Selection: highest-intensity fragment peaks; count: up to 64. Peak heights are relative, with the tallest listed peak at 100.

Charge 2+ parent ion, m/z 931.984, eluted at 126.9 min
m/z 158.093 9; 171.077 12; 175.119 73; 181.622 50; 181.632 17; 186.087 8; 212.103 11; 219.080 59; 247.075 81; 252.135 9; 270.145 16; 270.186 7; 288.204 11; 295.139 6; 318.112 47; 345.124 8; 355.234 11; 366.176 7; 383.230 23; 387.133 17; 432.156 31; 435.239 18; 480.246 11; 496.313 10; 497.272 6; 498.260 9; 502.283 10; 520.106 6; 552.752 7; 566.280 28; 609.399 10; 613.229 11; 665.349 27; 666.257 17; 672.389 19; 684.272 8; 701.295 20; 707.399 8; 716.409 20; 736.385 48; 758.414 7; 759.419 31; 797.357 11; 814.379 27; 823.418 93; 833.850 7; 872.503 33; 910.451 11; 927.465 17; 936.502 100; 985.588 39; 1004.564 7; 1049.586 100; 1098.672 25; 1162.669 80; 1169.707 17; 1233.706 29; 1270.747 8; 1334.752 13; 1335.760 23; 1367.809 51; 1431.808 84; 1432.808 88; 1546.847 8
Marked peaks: 175.119 y1 +R | 288.204 y2 +L | 435.239 y3 +M(ox) | 566.280 y4 +M | 665.349 y5 +V | 736.385 y6 +A | 823.418 y7 +S | 936.502 y8 +L | 1049.586 y9 +L | 1162.669 y10 +L | 1233.706 y11 +A | 1334.752 y12 +T | 1431.808 y13 +P | 716.409 y13++ | 247.075 b2 +DM | 318.112 b3 +A | 432.156 b4 +N | 701.295 b7 +PTA | 814.379 b8 +L | 927.465 b9 +L | 158.093 y1-NH3 | 502.283 y4-CH4SO | 672.389 y6-CH4SO | 759.419 y7-CH4SO | 872.503 y8-CH4SO | 985.588 y9-CH4SO | 1098.672 y10-CH4SO | 1169.707 y11-CH4SO | 1367.809 y13-CH4SO | 707.399 y13-H2O++ | 613.229 b6-NH3 | 684.272 b7-NH3 | 797.357 b8-NH3 | 219.080 a2 | 186.087 internal AN | 212.103 internal NP | 252.135 internal PTA-H2O | 270.145 internal PTA | 383.230 internal PTAL | 496.313 internal PTALL | 609.399 internal PTALLL | 1432.808 y13 isotope
Shortlist:
1. DMANPTALLLSAVMM(ox)LR, probability 90%
2. DMANPTALLLSAVM(ox)MLR, probability 5%
PTMs: oxidation on M15 | Molecular formula: C79H139N21O24S3 | Theoretical neutral mass: 1861.9464 Da | Bonds covered: 15 of 16 | Order taken from the database: D1-M2

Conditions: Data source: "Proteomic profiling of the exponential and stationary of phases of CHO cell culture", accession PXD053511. Species of origin: Cricetulus griseus. Sample conditions: strain: CHO-K1GS (non-antibody producing); material: cell pellet; medium: CD FortiCHO with 4 mM L-glutamine; treatment: cycloheximide before harvest; dose: 100 µg/ml for 5 min; time: 96 h (exponential phase). Digestion protease: trypsin. Fragment spectra were generated by HCD and measured on Orbitrap Eclipse.